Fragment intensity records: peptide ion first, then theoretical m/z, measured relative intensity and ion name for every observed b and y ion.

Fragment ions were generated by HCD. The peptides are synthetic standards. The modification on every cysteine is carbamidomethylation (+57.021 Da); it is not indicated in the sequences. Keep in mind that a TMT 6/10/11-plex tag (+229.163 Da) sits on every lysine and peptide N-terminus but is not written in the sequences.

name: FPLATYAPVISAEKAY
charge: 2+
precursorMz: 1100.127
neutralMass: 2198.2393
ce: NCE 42
mz_array: [377.239, 474.291, 587.375, 610.376, 658.413, 739.419, 759.460, 810.456, 897.488, 922.524, 993.561, 1010.572, 1189.682, 1206.693, 1277.730]
intensity_array: [1000, 160, 340, 250, 290, 150, 260, 110, 180, 170, 120, 120, 40, 150, 70]
assignment: ["b(1)", "b(2)", "b(3)", "y(3)", "b(4)", "y(4)", "b(5)", "y(5)", "y(6)", "b(6)", "b(7)", "y(7)", "b(9)", "y(9)", "y(10)"]

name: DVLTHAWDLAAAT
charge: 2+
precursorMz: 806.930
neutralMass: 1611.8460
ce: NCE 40
mz_array: [120.066, 191.103, 345.197, 433.750, 444.266, 526.790, 557.350, 584.303, 585.301, 640.845, 658.397, 676.364, 795.456, 866.493, 1167.600]
intensity_array: [20, 10, 130, 540, 170, 70, 250, 1000, 160, 80, 640, 30, 100, 60, 10]
assignment: ["y(1)", "y(2)", "b(1)", "b(6)^2", "b(2)", "b(7)^2", "b(3)", "b(8)^2", "y(11)^2", "b(9)^2", "b(4)", "b(10)^2", "b(5)", "b(6)", "b(8)"]

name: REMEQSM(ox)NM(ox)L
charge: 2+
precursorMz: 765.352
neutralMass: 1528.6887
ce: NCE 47
mz_array: [132.102, 279.137, 386.271, 452.231, 495.747, 515.314, 569.265, 646.354, 775.397, 903.456, 990.488]
intensity_array: [90, 90, 382, 943, 1000, 258, 146, 146, 943, 326, 393]
assignment: ["y(1)", "y(2)", "b(1)", "b(5)^2", "b(6)^2", "b(2)", "b(7)^2", "b(3)", "b(4)", "b(5)", "b(6)"]

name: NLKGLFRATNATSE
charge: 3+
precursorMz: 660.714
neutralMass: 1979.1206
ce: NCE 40
mz_array: [148.060, 235.092, 336.140, 344.213, 407.781, 436.292, 457.297, 492.834, 566.368, 644.419, 679.937, 730.461, 762.423, 787.483, 818.965, 823.001, 873.525, 917.041, 984.661, 996.474, 1131.729, 1166.580]
intensity_array: [770, 1000, 80, 500, 220, 190, 160, 460, 330, 60, 20, 120, 60, 310, 60, 90, 50, 10, 20, 30, 10, 70]
assignment: ["y(1)", "y(2)", "y(3)", "b(1)", "b(3)^2", "b(4)^2", "b(2)", "b(5)^2", "b(6)^2", "b(7)^2", "b(8)^2", "b(9)^2", "y(12)^2", "b(10)^2", "y(13)^2", "b(11)^2", "b(12)^2", "b(13)^2", "b(5)", "y(9)", "b(6)", "y(11)"]

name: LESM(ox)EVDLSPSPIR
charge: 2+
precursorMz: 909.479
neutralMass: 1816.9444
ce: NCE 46
mz_array: [175.119, 288.203, 343.254, 385.256, 472.288, 559.329, 569.341, 656.373, 706.364, 769.457, 835.407, 884.484, 983.552, 1049.502, 1112.595]
intensity_array: [951, 37, 1000, 346, 802, 420, 370, 161, 37, 975, 49, 62, 86, 25, 49]
assignment: ["y(1)", "y(2)", "b(1)", "y(3)", "y(4)", "b(3)", "y(5)", "y(6)", "b(4)", "y(7)", "b(5)", "y(8)", "y(9)", "b(7)", "y(10)"]

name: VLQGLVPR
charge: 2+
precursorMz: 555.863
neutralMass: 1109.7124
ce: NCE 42
mz_array: [175.119, 271.176, 272.172, 329.239, 371.240, 442.323, 484.324, 541.346, 570.381, 627.403, 669.404, 740.487, 782.488, 839.555]
intensity_array: [344, 32, 538, 581, 86, 301, 43, 183, 226, 1000, 151, 645, 387, 183]
assignment: ["y(1)", "y(5)^2", "y(2)", "b(1)", "y(3)", "b(2)", "y(4)", "y(5)", "b(3)", "b(4)", "y(6)", "b(5)", "y(7)", "b(6)"]

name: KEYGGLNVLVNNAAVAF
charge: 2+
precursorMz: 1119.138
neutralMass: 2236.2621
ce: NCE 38
mz_array: [166.086, 237.123, 587.428, 660.390, 716.471, 716.932, 766.466, 823.488, 879.534, 880.509, 916.028, 936.555, 993.577, 1106.661, 1220.704, 1319.772, 1432.856]
intensity_array: [25, 25, 62, 1000, 88, 575, 163, 113, 38, 75, 50, 25, 38, 50, 138, 88, 50]
assignment: ["y(1)", "y(2)", "b(1)", "b(8)^2", "b(2)", "b(9)^2", "b(10)^2", "b(11)^2", "b(3)", "b(12)^2", "b(13)^2", "b(4)", "b(5)", "b(6)", "b(7)", "b(8)", "b(9)"]

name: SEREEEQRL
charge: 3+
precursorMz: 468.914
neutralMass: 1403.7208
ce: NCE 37
mz_array: [132.102, 288.203, 301.677, 317.202, 366.198, 416.262, 430.719, 446.245, 480.249, 495.241, 544.770, 545.304, 559.270, 674.347, 803.389]
intensity_array: [88, 88, 294, 265, 147, 588, 529, 500, 177, 1000, 59, 412, 500, 265, 177]
assignment: ["y(1)", "y(2)", "b(3)^2", "b(1)", "b(4)^2", "y(3)", "b(5)^2", "b(2)", "y(7)^2", "b(6)^2", "y(8)^2", "y(4)", "b(7)^2", "y(5)", "y(6)"]

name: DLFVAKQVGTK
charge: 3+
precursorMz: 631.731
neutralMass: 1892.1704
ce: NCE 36
mz_array: [345.197, 376.276, 458.281, 477.323, 534.345, 559.869, 566.860, 595.387, 605.350, 630.889, 633.413, 644.921, 680.424, 704.418, 708.934, 718.456, 759.458, 761.472, 774.997, 1118.730, 1132.713, 1189.767, 1260.772, 1288.835]
intensity_array: [810, 310, 480, 140, 1000, 320, 590, 590, 660, 930, 580, 430, 540, 520, 190, 530, 180, 410, 610, 80, 110, 110, 70, 50]
assignment: ["b(1)", "y(1)", "b(2)", "y(2)", "y(3)", "y(6)^2", "b(6)^2", "y(7)^2", "b(3)", "b(7)^2", "y(4)", "y(8)^2", "b(8)^2", "b(4)", "b(9)^2", "y(9)^2", "b(10)^2", "y(5)", "y(10)^2", "y(6)", "b(6)", "y(7)", "b(7)", "y(8)"]

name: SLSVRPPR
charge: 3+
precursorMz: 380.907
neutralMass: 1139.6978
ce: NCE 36
mz_array: [175.119, 185.116, 263.166, 272.172, 312.701, 317.202, 356.217, 369.224, 386.748, 412.759, 430.286, 435.274, 517.318, 616.387, 711.426]
intensity_array: [1000, 90, 20, 230, 40, 300, 80, 690, 270, 110, 410, 90, 680, 120, 40]
assignment: ["y(1)", "y(3)^2", "y(4)^2", "y(2)", "y(5)^2", "b(1)", "y(6)^2", "y(3)", "b(5)^2", "y(7)^2", "b(2)", "b(6)^2", "b(3)", "b(4)", "y(6)"]

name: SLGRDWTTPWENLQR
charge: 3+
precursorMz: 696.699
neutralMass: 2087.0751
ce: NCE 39
mz_array: [175.119, 303.178, 317.202, 322.208, 379.722, 416.262, 423.217, 430.286, 471.743, 472.761, 487.308, 522.267, 523.285, 530.305, 573.809, 622.335, 659.347, 715.375, 758.436, 779.896, 829.905, 836.918, 845.426, 886.447, 893.460, 942.479, 957.489, 1043.527, 1045.563, 1144.575, 1146.610, 1330.654]
intensity_array: [1000, 130, 150, 180, 820, 100, 10, 110, 200, 70, 90, 20, 100, 370, 260, 40, 190, 170, 80, 260, 10, 240, 160, 40, 40, 510, 80, 90, 20, 60, 40, 50]
assignment: ["y(1)", "y(2)", "b(1)", "b(4)^2", "b(5)^2", "y(3)", "y(6)^2", "b(2)", "y(7)^2", "b(6)^2", "b(3)", "y(8)^2", "b(7)^2", "y(4)", "b(8)^2", "b(9)^2", "y(5)", "b(10)^2", "b(5)", "b(11)^2", "y(13)^2", "b(12)^2", "y(6)", "y(14)^2", "b(13)^2", "y(7)", "b(14)^2", "y(8)", "b(7)", "y(9)", "b(8)", "y(10)"]

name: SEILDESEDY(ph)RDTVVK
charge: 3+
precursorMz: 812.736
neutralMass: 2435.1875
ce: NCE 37
mz_array: [317.202, 376.276, 446.245, 473.798, 475.344, 559.329, 574.413, 595.313, 652.826, 672.413, 675.460, 760.863, 787.440, 790.487, 823.861, 825.385, 881.375, 882.898, 916.482, 939.440, 981.433, 995.982, 1003.515, 1030.967, 1060.504, 1132.557, 1247.584]
intensity_array: [120, 660, 340, 30, 300, 280, 100, 1000, 80, 150, 170, 140, 480, 110, 30, 170, 90, 70, 160, 90, 30, 40, 40, 40, 20, 110, 260]
assignment: ["b(1)", "y(1)", "b(2)", "y(6)^2", "y(2)", "b(3)", "y(3)", "y(7)^2", "y(8)^2", "b(4)", "y(4)", "y(10)^2", "b(5)", "y(5)", "b(11)^2", "y(11)^2", "b(12)^2", "y(12)^2", "b(6)", "y(13)^2", "b(14)^2", "y(14)^2", "b(7)", "b(15)^2", "y(15)^2", "b(8)", "b(9)"]

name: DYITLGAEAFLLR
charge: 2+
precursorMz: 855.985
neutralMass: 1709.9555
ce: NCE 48
mz_array: [175.119, 288.203, 345.197, 401.287, 508.260, 548.355, 619.393, 621.345, 722.392, 748.435, 819.472, 835.476, 876.494, 892.498, 963.535, 989.578, 1090.625, 1092.578, 1163.615, 1366.773]
intensity_array: [490, 80, 1000, 50, 430, 30, 130, 230, 230, 10, 10, 50, 40, 160, 70, 30, 30, 50, 10, 20]
assignment: ["y(1)", "y(2)", "b(1)", "y(3)", "b(2)", "y(4)", "y(5)", "b(3)", "b(4)", "y(6)", "y(7)", "b(5)", "y(8)", "b(6)", "b(7)", "y(9)", "y(10)", "b(8)", "b(9)", "y(12)"]

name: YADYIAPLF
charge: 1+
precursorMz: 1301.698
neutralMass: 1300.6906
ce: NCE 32
mz_array: [376.223, 393.234, 447.260, 464.271, 579.298, 742.361, 855.445, 926.482, 1023.535, 1136.619]
intensity_array: [40, 130, 10, 80, 920, 1000, 880, 710, 40, 70]
assignment: ["y(3)", "b(1)", "y(4)", "b(2)", "b(3)", "b(4)", "b(5)", "b(6)", "b(7)", "b(8)"]